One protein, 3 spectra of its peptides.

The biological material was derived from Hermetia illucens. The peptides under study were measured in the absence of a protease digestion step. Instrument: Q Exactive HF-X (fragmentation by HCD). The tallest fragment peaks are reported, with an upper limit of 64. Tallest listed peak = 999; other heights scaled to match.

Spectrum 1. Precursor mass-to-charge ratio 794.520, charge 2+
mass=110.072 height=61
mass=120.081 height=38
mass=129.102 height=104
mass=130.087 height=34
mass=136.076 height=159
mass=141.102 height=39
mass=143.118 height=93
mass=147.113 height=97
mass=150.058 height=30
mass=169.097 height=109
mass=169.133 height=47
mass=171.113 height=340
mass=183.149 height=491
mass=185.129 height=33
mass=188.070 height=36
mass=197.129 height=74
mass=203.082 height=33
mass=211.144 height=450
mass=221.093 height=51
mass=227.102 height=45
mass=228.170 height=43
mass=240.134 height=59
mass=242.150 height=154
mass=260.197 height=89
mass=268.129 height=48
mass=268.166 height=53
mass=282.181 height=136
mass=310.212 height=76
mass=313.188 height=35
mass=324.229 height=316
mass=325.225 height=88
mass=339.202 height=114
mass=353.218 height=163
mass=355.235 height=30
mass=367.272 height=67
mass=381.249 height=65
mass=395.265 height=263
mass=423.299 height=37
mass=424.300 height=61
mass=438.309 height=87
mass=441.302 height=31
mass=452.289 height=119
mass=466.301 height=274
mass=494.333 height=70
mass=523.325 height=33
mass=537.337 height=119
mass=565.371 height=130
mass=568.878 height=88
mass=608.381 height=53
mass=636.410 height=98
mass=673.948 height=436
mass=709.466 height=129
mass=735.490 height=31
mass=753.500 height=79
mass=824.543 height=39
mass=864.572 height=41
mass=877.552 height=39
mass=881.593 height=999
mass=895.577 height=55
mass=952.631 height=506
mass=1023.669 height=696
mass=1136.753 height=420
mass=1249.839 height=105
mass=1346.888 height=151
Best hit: VAAPILAAPAARLLLK
ID confidence: 99%
Other contenders: -
Identified fragments: 147.113 [y1], 260.197 [y2], 881.593 [y8], 441.302 [y8(2+)], 952.631 [y9], 1023.669 [y10], 1136.753 [y11], 568.878 [y11(2+)], 1249.839 [y12], 1346.888 [y13], 673.948 [y13(2+)], 709.466 [y14(2+)], 171.113 [b2], 242.150 [b3], 339.202 [b4], 452.289 [b5], 565.371 [b6], 636.410 [b7], 608.381 [b13(2+)], 129.102 [y1-H2O], 130.087 [y1-NH3], 864.572 [y8-NH3], 143.118 [a2], 141.102 [int(AP-CO)], 169.097 [int(AP)], 183.149 [int(PI-CO)], 185.129 [int(LA)], 211.144 [int(PI)], 240.134 [int(AAP)], 282.181 [int(API)], 324.229 [int(PIL)], 353.218 [int(AAPI)], 395.265 [int(APIL)], 466.301 [int(PILAA)]

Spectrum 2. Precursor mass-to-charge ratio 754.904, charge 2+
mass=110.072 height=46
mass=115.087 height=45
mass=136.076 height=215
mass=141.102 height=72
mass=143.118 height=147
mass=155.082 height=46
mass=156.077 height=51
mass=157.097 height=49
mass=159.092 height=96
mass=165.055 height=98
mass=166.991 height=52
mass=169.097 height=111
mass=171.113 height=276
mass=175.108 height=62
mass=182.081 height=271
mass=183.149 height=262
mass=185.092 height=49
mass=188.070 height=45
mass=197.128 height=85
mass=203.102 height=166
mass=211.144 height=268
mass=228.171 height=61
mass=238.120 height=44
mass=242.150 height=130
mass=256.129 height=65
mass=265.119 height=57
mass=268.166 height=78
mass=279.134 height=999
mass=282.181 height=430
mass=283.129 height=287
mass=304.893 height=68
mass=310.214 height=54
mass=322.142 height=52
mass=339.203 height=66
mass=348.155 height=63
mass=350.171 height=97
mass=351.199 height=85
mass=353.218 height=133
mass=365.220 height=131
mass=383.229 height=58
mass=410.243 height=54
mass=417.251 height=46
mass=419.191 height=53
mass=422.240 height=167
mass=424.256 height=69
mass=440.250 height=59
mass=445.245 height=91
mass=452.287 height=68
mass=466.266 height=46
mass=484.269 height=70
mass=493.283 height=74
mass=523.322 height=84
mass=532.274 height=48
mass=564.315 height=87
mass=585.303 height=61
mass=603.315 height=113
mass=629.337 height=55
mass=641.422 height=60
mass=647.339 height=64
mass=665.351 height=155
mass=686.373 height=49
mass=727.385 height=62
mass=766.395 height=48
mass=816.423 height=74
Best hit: GLAPLAYSAPLATTY
ID confidence: 99%
Other contenders: -
Identified fragments: 182.081 [y1], 283.129 [y2], 665.351 [y6], 171.113 [b2], 242.150 [b3], 339.203 [b4], 452.287 [b5], 523.322 [b6], 265.119 [y2-H2O], 647.339 [y6-H2O], 143.118 [a2], 238.120 [int(SAP-H2O)], 256.129 [int(SAP)], 282.181 [int(LAP)], 322.142 [int(AYS)], 353.218 [int(APLA)], 383.229 [int(PLAT)], 419.191 [int(YSAP)], 445.245 [int(PLAY)], 532.274 [int(PLAYS)], 603.315 [int(PLAYSA)], 136.076 [Imm-Y]

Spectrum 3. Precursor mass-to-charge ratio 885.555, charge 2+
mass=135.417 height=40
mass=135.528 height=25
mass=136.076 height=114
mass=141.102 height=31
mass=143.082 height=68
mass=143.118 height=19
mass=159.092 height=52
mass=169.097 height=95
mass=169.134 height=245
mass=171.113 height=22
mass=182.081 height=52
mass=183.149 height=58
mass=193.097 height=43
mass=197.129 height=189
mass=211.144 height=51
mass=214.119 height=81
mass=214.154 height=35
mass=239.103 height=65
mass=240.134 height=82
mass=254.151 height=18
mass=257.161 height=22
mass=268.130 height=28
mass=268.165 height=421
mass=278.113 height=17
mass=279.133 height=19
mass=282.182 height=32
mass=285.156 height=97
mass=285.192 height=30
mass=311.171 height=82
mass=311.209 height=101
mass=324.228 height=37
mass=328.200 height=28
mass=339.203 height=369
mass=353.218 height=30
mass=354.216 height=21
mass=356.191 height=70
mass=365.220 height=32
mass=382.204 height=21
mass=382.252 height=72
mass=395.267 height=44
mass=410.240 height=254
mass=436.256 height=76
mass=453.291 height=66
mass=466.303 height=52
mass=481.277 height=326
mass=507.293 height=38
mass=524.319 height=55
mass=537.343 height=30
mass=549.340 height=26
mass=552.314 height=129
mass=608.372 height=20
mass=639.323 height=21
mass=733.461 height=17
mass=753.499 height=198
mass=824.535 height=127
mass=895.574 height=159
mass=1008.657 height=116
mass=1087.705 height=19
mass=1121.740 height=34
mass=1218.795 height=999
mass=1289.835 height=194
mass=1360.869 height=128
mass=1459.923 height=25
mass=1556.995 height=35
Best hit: AAAPVAAPILAAPAARLLL
ID confidence: 99%
Other contenders: -
Identified fragments: 753.499 [y7], 824.535 [y8], 895.574 [y9], 1008.657 [y10], 1121.740 [y11], 1218.795 [y12], 1289.835 [y13], 1360.869 [y14], 1556.995 [y16], 143.082 [b2], 214.119 [b3], 311.171 [b4], 410.240 [b5], 481.277 [b6], 552.314 [b7], 524.319 [a7], 141.102 [int(AP-CO)], 143.118 [int(VA-CO)], 169.097 [int(AP)], 169.134 [int(PV-CO)], 171.113 [int(VA)], 183.149 [int(PI-CO)], 197.129 [int(PV)], 211.144 [int(PI)], 240.134 [int(AAP)], 268.165 [int(APV)], 282.182 [int(API)], 324.228 [int(PIL)], 339.203 [int(AAPV)], 353.218 [int(AAPI)], 395.267 [int(APIL)], 436.256 [int(PVAAP)], 466.303 [int(PILAA)], 549.340 [int(PVAAPI)]

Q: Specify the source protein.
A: Uncharacterized protein (HERILL_LOCUS5691, A0A7R8ULH2).

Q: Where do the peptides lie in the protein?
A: GLAPLAYSAPLATTY (20-34), AAAPVAAPILAAPAARLLL (90-108), VAAPILAAPAARLLLK (94-109).

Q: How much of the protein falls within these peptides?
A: Covered residues: 35/109 (32%).